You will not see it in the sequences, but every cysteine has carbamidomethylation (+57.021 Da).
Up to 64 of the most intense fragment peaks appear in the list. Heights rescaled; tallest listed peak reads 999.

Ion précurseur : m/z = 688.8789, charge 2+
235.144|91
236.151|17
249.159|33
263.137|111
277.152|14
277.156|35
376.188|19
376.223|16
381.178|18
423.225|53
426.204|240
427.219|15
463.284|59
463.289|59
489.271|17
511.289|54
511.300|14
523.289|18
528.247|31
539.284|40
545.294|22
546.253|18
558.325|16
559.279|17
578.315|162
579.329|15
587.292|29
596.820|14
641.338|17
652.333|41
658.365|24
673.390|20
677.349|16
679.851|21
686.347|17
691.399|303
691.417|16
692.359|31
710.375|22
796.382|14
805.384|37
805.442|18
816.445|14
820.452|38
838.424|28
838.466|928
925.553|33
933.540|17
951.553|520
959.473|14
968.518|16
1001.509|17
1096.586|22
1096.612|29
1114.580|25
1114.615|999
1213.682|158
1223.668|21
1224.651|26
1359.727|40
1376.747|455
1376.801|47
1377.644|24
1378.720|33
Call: YVYLFLDSTKK, probability 99%
Modifications: none; Explained intensity: 83%; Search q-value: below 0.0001; Protein: Outer membrane lipoprotein carrier protein LolA (D1631_10595, A0A3M7LB71); Taxon: Chryseobacterium nematophagum
Assignments: y(9) = 1114.615 | y(7) = 838.466 | y(8) = 951.553 | p = 1376.747 | y(6) = 691.399 | b(3) = 426.204 | y(5) = 578.315 | y(10) = 1213.682 | b(2) = 263.137 | a(2) = 235.144 | y(4) = 463.289 | a(4) = 511.289 | b(4) = 539.284 | y(7)-18 = 820.452 | internal-YL = 277.156 | internal-YL-28 = 249.159 | y(9)-18 = 1096.612 | a(5) = 658.365 | y(6)-18 = 673.390 | internal-FLD = 376.188 | internal-VYLF = 523.289 | y(8)-18 = 933.540 | internal-LFLD = 489.271 | b(5) = 686.347 | b(8) = 1001.509 | internal-VYL = 376.223

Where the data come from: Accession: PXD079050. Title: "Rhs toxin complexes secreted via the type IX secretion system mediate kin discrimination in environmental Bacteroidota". organism=Chryseobacterium nematophagum. Proteins were subjected to digestion with trypsin. Measured on timsTOF HT.